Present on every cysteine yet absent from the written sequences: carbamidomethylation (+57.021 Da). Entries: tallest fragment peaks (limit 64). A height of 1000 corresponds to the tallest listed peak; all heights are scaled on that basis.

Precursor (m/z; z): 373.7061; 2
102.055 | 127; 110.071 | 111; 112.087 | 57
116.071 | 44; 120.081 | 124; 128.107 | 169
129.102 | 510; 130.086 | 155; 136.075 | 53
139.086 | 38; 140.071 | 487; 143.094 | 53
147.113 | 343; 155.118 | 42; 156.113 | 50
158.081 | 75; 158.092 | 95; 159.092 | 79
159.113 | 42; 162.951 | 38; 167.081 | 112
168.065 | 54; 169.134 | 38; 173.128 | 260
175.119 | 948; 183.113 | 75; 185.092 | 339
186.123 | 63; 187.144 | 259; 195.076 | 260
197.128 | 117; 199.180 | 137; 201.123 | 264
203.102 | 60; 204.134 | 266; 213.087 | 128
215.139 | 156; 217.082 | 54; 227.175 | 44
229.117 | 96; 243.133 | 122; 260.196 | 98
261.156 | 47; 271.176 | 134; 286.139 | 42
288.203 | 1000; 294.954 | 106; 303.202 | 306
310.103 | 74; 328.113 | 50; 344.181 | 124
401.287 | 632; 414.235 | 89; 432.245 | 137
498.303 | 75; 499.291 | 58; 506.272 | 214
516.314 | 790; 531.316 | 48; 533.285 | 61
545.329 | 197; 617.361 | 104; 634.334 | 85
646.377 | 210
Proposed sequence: EKGEVGK [likely, 65%]; else ESVNLGK [unlikely, 20%]
More than one peptide fits the precursor and some of the fragments.
Measured neutral mass: 745.398 Da
Peak identities under the best match:
y1	147.113
y2	204.134
y3	303.202
y4	432.245
y6	617.361
y1-18	129.102
y1-17	130.086
y2-18	186.123
y4-18	414.235
a1	102.055

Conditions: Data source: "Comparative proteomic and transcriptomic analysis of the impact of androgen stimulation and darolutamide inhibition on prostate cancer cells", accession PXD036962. The origin of the sample is Homo sapiens. Recorded for this sample: strain: VCaP; material: prostate cancer cell line. The enzyme used for digestion was trypsin. Mass spectrometer: Q Exactive Plus. Fragmentation method: HCD.